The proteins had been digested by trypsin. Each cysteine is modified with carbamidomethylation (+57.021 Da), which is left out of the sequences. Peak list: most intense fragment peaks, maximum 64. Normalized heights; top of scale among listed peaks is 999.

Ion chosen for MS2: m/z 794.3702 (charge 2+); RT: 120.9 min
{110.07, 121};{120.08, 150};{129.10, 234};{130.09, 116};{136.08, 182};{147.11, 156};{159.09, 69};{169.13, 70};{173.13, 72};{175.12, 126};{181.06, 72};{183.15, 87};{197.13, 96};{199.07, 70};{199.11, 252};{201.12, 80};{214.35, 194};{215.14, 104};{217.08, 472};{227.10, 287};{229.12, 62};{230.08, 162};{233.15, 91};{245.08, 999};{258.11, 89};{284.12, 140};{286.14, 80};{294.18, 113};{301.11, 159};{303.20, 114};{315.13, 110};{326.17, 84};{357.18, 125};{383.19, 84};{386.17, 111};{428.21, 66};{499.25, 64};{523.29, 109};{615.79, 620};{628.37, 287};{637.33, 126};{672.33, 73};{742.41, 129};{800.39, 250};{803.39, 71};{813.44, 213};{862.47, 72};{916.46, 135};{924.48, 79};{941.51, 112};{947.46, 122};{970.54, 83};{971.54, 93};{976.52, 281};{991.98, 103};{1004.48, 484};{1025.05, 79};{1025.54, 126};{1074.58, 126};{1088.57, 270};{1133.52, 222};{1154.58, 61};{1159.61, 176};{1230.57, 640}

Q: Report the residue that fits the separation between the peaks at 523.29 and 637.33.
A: The match is asparagine (N): gap 114.04, residue mass 114.04.

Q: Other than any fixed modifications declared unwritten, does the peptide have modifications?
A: No.

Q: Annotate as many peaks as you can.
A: 147.11 [y1] | 294.18 [y2] | 523.29 [y4] | 637.33 [y5] | 800.39 [y6] | 947.46 [y7] | 1004.48 [y8] | 1133.52 [y9] | 1230.57 [y10] | 615.79 [y10++] | 245.08 [b2] | 129.10 [y1-H2O] | 130.09 [y1-NH3] | 217.08 [a2] | 199.11 [int. PE-CO] | 227.10 [int. PE] | 284.12 [int. PEG] | 120.08 [F immonium] | 136.08 [Y immonium]

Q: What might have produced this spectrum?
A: DELPEGFYNTQFK
Match probability: 99%

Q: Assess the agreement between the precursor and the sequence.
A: Referenced to the computed m/z of 794.3699, the error is +0.4 ppm.